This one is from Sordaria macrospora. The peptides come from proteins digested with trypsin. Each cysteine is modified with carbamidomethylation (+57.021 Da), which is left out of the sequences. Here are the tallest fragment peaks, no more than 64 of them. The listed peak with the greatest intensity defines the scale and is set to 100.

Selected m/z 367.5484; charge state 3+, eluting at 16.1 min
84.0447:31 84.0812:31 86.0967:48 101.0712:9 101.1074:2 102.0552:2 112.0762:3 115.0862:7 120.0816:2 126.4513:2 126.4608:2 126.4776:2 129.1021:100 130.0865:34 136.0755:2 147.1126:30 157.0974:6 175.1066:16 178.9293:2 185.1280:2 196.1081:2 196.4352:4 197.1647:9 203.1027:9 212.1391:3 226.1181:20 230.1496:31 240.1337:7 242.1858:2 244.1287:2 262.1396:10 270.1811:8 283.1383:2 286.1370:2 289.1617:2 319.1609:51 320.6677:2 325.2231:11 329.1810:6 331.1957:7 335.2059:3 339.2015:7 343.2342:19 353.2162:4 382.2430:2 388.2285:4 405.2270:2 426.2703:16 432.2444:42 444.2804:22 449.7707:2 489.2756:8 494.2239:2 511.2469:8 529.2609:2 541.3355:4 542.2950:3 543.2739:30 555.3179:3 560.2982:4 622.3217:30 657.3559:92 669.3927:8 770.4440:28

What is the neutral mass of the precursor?
M = (m/z − 1.00728) × 3 = 1099.623 Da.

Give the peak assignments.
147.11 y1 +K; 262.14 y2 +D; 319.16 y3 +G; 432.24 y4 +I; 560.30 y5 +Q; 657.36 y6 +P; 329.18 y6^2+; 770.44 y7 +I; 449.77 y8^2+ +K; 203.10 b2 +TT; 331.20 b3 +K; 444.28 b4 +I; 541.34 b5 +P; 669.39 b6 +Q; 129.10 y1-H2O; 130.09 y1-NH3; 244.13 y2-H2O; 542.30 y5-H2O; 543.27 y5-NH3; 320.67 y6-NH3^2+; 157.10 b3-H2O^2+; 426.27 b4-H2O; 175.11 a2; 212.14 int(TK-H2O); 226.12 int(PQ); 230.15 int(TK); 242.19 int(KI); 286.14 int(IGD); 325.22 int(TKI-H2O); 339.20 int(IPQ); 343.23 int(TKI); 511.25 int(PQIGD); 84.04 imm Q-NH3; 84.08 imm K-NH3; 86.10 imm L/I; 101.07 imm Q; 101.11 imm K

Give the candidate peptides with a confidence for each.
TTKIPQIGDK
Certainty: firm

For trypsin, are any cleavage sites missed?
The chain stayed uncut after K3, which makes 1.

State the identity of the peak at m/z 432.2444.
m/z 432.2444 is assigned as y4, that is, the last 4 residues (IGDK), charge 1+.

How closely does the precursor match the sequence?
m/z calculated: 367.5485. Resulting error: -0.3 ppm.

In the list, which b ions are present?
b2, b3, b4, b5 and b6.